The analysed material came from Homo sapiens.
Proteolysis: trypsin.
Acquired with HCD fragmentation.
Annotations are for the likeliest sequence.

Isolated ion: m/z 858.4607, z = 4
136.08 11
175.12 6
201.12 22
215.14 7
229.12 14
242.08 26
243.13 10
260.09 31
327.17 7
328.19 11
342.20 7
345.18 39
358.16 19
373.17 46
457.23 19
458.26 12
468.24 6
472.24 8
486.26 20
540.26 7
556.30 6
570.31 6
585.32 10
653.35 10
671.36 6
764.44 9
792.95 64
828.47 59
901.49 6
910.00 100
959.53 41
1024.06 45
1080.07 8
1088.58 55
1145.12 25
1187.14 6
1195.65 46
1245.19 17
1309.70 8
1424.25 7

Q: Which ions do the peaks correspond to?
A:
y1	175.12
y13^2	764.44
y14^2	792.95
y15^2	828.47
y16^2	910.00
y17^2	959.53
y18^2	1024.06
y19^2	1088.58
y20^2	1145.12
y21^2	1195.65
y22^2	1245.19
y23^2	1309.70
b3	260.09
b4	373.17
b5	486.26
b6	585.32
y16-NH3^2	901.49
y19-NH3^2	1080.07
y21-NH3^2	1187.14
b3-H2O	242.08
b5-H2O	468.24
a4	345.18
a5	458.26
int(VT)	201.12
int(TL)	215.14
int(DI)	229.12
int(LE)	243.13
int(IVD)	328.19
int(DII)	342.20
int(DLE)	358.16
int(VDLE)	457.23
Y immonium	136.08

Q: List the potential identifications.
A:
1. GSDIIVDLEVTLEEVYAGNFVEVVRNKPVAR: 0.99